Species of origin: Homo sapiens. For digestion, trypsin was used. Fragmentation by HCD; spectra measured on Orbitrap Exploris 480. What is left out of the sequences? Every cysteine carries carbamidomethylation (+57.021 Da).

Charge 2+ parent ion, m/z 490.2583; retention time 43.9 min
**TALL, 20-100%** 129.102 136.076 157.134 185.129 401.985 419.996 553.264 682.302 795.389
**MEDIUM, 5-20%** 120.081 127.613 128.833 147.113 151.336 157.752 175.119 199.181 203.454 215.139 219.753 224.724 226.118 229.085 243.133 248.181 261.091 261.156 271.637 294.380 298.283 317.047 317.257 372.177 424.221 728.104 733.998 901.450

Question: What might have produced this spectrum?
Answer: ALLEEYNK
Certainty: confident, 99%

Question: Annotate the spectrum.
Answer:
129.10 → y(1)-H2O
136.08 → imm. Y
147.11 → y(1)
157.13 → a(2)
185.13 → b(2)
215.14 → internal LE-CO
243.13 → internal LE
261.16 → y(2)
372.18 → internal LEE
424.22 → y(3)
553.26 → y(4)
682.30 → y(5)
795.39 → y(6)